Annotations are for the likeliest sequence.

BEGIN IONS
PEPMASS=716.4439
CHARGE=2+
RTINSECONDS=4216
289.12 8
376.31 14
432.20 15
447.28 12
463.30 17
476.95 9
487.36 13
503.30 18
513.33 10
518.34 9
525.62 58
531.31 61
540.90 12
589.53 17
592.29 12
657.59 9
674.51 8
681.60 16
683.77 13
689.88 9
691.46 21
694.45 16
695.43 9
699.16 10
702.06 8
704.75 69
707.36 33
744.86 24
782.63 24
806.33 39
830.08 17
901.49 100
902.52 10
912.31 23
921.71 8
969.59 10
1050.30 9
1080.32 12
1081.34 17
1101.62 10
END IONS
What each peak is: 376.31 is y1+, 432.20 is b2+, 463.30 is y2+, 503.30 is a3+, 513.33 is b3-H2O+, 531.31 is b3+, 592.29 is y3+, 691.46 is y4+, 707.36 is prec-H2O++, 901.49 is y6+, 902.52 is y6+ isotope, 969.59 is b7+, 1101.62 is y8+
Best candidate: [TMT6plex]-TTVPIVESK[TMT6plex]
How sure: 0.99
Error: -1.2 ppm
Intensity explained: 41%
Cleavages seen: 7 of 8
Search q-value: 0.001
Protein match: THO complex subunit 2 (Thoc2, B1AZI6)
Location: 1344-1352
Measured neutral mass: 1430.873 Da

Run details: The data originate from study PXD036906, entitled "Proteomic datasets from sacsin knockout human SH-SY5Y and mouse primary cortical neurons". Organism: Mus musculus. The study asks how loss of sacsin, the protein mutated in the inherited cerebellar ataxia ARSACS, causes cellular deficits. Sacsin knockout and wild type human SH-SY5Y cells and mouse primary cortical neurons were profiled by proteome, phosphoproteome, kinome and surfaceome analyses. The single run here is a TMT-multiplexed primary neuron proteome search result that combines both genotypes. Enzyme used for proteolysis: trypsin. The fragments were produced by CID. Fragment masses are of low resolution, good to about 0.5 m/z.